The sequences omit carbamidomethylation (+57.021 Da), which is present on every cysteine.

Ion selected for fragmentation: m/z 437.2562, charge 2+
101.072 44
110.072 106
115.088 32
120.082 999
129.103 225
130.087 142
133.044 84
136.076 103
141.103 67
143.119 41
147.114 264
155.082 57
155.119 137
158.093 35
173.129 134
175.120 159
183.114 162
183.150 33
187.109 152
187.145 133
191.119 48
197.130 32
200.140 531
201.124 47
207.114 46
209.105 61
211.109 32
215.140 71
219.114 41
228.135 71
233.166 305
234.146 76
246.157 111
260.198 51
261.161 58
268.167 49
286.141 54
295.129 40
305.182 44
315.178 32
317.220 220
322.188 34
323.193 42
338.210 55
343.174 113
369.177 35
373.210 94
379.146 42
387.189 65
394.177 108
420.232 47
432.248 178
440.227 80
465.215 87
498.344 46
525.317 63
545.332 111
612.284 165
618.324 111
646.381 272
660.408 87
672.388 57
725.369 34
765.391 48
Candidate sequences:
1. NLTIDGLK | 99%
PTMs: none | Calculated monoisotopic mass: 872.4967 Da | Observed mass: 872.498 Da
Ion assignments:
| m/z | ion |
|---|---|
| 200.140 | a2 |
| 646.381 | y6 |
| 147.114 | y1 |
| 129.103 | y1-H2O |
| 317.220 | y3 |
| 432.248 | y4 |
| 130.087 | y1-NH3 |
| 545.332 | y5 |
| 228.135 | b2 |
| 387.189 | TIDG internal |
| 286.141 | IDG internal |
| 260.198 | y2 |
| 211.109 | b2-NH3 |
| 315.178 | y6-NH3++ |
Probable co-eluting peptide: FLFACSK/2 at m/z 436.72, with y2 234.146, b2 261.161, y3 394.177, y4 465.215, y5 612.284, y6 725.369

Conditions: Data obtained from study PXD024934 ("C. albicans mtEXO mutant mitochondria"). Sample species: Candida albicans. Experimental condition: material: isolated mitochondria; extract: FASP trypsin digest. Digestion enzyme: trypsin. Instrument: LTQ Orbitrap Elite, HCD.